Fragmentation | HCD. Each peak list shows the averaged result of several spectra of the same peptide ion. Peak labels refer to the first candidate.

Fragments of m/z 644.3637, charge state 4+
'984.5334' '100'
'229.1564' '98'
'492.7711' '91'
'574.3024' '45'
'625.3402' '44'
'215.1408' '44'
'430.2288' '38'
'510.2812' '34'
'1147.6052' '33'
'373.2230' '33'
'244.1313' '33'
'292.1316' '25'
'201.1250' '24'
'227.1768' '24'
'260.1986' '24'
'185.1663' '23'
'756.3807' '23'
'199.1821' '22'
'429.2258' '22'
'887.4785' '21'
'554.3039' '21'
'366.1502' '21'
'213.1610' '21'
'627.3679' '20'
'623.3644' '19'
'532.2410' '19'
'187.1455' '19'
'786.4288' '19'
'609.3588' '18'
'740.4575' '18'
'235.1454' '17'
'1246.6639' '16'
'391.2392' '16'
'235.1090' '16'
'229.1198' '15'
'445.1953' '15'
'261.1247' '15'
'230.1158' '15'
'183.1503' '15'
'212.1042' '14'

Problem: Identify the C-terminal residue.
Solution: R, that is, arginine.

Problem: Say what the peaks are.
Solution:
373.2230  y3 +PTR
510.2812  y4 +H
623.3644  y5 +I
786.4288  y6 +Y
887.4785  y7 +T
984.5334  y8 +P
492.7711  y8(2+)
1147.6052  y9 +Y
574.3024  y9(2+)
1246.6639  y10 +V
215.1408  b2 +LT
627.3679  b6
740.4575  b7 +I
609.3588  b6-H2O
187.1455  a2
185.1663  internal-IV-CO
199.1821  internal-LI-CO
201.1250  internal-DL-CO
213.1610  internal-IV
227.1768  internal-LI
229.1198  internal-DL
261.1247  internal-YP
292.1316  internal-YQ

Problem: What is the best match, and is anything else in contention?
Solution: LTLADLIYQALIVYPTYIHPTR
Confidence: almost certain

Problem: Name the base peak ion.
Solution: The peak at m/z 984.5334 is the ion y8, which here means the last 8 residues (PTYIHPTR), charge 1+.

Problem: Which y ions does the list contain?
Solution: y3, y4, y5, y6, y7, y8, y9 and y10.

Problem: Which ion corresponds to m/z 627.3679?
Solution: m/z 627.3679 represents b6, namely the first 6 residues (LTLADL), charge 1+.

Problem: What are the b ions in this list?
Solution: b2, b6 and b7.